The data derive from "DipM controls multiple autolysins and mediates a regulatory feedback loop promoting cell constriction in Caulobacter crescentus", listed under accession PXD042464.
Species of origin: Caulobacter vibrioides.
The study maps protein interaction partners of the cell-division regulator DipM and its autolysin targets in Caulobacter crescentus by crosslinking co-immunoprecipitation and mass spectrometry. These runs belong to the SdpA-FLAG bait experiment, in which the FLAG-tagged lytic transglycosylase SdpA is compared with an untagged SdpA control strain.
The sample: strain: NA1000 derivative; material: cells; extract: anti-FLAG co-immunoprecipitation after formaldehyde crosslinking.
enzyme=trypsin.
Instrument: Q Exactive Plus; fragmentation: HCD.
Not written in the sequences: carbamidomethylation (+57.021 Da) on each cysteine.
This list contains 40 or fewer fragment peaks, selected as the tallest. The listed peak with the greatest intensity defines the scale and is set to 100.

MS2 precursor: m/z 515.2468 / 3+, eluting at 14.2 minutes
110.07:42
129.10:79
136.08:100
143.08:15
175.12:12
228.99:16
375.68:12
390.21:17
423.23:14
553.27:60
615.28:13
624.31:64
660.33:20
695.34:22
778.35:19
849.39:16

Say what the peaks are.
136.08: Y immonium; 143.08: internal AA; 175.12: y1; 390.21: y3; 553.27: y4; 615.28: b7; 624.31: y5; 695.34: y6; 778.35: b8; 849.39: b9

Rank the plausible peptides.
AGDSRGAYAAAYNTR, confident

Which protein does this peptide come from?
Soluble lytic murein transglycosylase SdpA (sdpA, A0A0H3C7P1), residues 317 to 331.

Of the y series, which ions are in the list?
y1, y3, y4, y5 and y6.